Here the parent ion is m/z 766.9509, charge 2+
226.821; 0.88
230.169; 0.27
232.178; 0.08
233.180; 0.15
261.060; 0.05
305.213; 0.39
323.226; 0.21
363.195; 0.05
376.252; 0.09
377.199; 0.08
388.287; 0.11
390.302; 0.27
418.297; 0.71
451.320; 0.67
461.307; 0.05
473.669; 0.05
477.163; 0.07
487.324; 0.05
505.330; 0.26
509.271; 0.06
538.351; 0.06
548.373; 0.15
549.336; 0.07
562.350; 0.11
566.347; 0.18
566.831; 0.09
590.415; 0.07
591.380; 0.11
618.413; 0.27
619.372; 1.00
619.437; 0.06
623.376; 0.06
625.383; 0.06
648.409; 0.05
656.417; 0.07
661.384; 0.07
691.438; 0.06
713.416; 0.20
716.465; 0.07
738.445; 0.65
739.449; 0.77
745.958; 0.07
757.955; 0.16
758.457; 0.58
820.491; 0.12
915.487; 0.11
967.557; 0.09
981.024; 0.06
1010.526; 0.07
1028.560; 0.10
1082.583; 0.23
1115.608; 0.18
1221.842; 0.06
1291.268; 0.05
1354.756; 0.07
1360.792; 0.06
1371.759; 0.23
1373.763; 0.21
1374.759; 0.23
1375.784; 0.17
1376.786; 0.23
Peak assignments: 305.213 tag ion, 390.302 a1, 418.297 b1, 451.320 y1, 487.324 b2-H2O, 505.330 b2, 566.347 y2, 590.415 a3, 618.413 b3, 713.416 y3, 820.491 b4, 915.487 y4, 967.557 b5, 1082.583 b6, 1115.608 y6
ID: [TMTpro]-LSLW[Oxidation]FDK[TMTpro]
Est. probability: 0.90
Molecular formula: C61[13C]14H115N11[15N]4O18 | Theoretical neutral mass: 1531.8896 Da | Error: -1.5 ppm | Protein's organism: Bdellovibrio bacteriovorus | Observed mass: 1531.887 Da | Stretches of unproven order: none

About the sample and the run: Digestion enzyme: trypsin. The instrument in this experiment was Orbitrap Fusion Lumos.